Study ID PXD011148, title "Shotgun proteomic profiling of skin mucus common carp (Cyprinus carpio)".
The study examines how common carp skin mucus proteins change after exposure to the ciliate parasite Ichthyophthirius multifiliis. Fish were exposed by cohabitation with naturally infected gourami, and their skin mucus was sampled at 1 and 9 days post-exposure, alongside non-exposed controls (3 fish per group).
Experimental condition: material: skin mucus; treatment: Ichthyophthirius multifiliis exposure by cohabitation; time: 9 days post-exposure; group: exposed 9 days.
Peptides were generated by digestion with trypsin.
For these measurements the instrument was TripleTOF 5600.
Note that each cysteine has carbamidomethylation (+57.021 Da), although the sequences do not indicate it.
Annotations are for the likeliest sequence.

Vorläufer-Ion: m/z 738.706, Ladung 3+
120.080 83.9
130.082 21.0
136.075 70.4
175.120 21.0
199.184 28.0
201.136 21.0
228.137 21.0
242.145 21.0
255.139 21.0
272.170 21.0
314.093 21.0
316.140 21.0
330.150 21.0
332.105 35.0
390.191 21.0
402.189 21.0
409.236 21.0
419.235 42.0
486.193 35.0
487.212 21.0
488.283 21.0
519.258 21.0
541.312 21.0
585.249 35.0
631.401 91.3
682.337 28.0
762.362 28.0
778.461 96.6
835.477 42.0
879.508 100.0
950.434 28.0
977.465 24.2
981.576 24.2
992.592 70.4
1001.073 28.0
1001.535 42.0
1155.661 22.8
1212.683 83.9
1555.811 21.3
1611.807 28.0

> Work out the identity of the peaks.
175.120 is y1; 272.170 is y2; 419.235 is y3; 631.401 is y5; 778.461 is y6; 879.508 is y7; 992.592 is y8; 1155.661 is y9; 1212.683 is y10; 332.105 is b3; 488.283 is y8-17^2+; 314.093 is b3-18; 585.249 is b6-18; 120.080 is immonium F; 136.075 is immonium Y

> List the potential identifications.
DTDATVGDNIGYITFVLFPR, 0.99

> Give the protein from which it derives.
Actin related protein 2/3 complex, subunit 2 (A0A8C1V955), residues 271 to 290; the same sequence is also encoded elsewhere (other genes: 11).

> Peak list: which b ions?
b3.

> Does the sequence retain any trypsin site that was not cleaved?
None present.